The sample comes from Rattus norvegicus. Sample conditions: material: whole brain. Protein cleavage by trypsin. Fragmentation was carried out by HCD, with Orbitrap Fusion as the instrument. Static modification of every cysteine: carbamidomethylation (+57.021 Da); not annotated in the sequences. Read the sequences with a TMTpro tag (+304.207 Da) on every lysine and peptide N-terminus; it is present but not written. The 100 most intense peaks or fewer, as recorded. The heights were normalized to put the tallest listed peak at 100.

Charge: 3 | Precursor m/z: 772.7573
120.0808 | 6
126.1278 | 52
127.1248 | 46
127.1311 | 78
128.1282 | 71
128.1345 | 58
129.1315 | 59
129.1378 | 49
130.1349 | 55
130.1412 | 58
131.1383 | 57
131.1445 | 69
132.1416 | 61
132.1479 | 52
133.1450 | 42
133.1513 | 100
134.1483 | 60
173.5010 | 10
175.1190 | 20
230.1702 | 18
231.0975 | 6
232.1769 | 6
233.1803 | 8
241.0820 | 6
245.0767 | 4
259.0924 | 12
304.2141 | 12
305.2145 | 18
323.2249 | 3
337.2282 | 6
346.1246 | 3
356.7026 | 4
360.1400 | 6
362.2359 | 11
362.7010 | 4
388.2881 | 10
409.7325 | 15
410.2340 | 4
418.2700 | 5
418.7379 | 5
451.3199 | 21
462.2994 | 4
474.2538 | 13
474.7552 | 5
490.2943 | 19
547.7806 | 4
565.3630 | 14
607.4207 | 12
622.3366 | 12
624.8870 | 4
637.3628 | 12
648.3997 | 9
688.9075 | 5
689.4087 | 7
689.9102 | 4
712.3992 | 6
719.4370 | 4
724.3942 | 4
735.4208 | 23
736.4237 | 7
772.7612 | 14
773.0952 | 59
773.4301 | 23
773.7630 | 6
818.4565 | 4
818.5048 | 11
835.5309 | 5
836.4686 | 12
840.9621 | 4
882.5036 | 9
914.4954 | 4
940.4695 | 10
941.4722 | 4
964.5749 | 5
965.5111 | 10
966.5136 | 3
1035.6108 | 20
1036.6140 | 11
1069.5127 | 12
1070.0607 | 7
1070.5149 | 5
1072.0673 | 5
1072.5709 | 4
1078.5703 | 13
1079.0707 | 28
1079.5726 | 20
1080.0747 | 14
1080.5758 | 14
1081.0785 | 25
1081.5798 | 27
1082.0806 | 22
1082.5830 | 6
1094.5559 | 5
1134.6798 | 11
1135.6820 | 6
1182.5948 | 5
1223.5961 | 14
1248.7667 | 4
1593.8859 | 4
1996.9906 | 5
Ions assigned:
175.1190 y1 +R
607.4207 y2 +K
304.2141 y2 2+
835.5309 y4 +VE
418.2700 y4 2+
964.5749 y5 +E
1035.6108 y6 +A
1134.6798 y7 +V
688.9075 y9 2+ +EL
362.2359 b1 +G
490.2943 b2 +Q
637.3628 b3 +F
724.3942 b4 +S
940.4695 b6 +TD
1069.5127 b7 +E
1182.5948 b8 +L
719.4370 y3-NH3
818.5048 y4-NH3
462.2994 a2
772.7612 precursor 3+
346.1246 internal TDE
120.0808 imm(F)
305.2145 whole tag
126.1278 reporter ion
127.1248 reporter ion
127.1311 reporter ion
128.1282 reporter ion
128.1345 reporter ion
129.1315 reporter ion
129.1378 reporter ion
130.1349 reporter ion
130.1412 reporter ion
131.1383 reporter ion
131.1445 reporter ion
132.1416 reporter ion
132.1479 reporter ion
133.1450 reporter ion
133.1513 reporter ion
134.1483 reporter ion
689.4087 y9 2+ isotope
689.9102 y9 2+ 2nd isotope
941.4722 b6 isotope
1036.6140 y6 isotope
1070.5149 b7 isotope
1135.6820 y7 isotope
Candidate peptides:
* GQFSTDELVAEVEKR (prob. 0.99)
Modifications: only the fixed ones
Formula: C89[13C]14H168N22[15N]4O33
Organism: Rattus norvegicus
Measured neutral mass: 2315.250 Da
Residues the ladder does not order: T5-D6, V12-E13